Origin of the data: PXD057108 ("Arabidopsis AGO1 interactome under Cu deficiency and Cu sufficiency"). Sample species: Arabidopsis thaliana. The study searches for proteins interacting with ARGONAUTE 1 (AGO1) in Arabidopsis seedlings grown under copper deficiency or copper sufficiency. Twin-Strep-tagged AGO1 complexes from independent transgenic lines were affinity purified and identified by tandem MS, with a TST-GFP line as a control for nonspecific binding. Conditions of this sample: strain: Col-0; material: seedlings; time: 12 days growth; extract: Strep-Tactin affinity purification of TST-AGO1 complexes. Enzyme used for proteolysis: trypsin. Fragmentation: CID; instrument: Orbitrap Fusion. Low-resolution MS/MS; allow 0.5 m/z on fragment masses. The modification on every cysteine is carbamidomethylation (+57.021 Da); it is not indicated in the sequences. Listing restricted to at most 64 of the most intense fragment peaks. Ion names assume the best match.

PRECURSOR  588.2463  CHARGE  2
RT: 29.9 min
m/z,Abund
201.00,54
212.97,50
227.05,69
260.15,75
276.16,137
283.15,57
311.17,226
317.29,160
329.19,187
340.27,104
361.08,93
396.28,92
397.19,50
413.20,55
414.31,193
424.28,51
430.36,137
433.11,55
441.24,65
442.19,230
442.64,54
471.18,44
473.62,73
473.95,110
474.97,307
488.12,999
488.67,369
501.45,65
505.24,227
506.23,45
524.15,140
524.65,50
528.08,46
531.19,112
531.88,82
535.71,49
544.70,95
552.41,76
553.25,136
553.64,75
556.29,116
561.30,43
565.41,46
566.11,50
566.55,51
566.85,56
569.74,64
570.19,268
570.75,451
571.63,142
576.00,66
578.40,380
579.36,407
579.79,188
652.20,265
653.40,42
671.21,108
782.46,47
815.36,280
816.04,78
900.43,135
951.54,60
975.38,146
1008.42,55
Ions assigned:
  276.16 y2+
  505.24 y5+
  652.20 y6+
  815.36 y7+
  975.38 y8+
  488.12 y8++
  544.70 y9++
  201.00 b2+
  361.08 b3+
  524.15 b4+
  671.21 b5+
  900.43 b8+
  579.36 prec-H2O++
Candidate sequences:
- SLCYM(ox)GGDTR, 99%
Modifications: oxidation on M5 | Chemical formula: C46H74N14O18S2 | Monoisotopic mass: 1174.4747 Da | Mass error: +2.8 ppm | Matched intensity: 35% | Backbone bonds with an ion: 6 of 9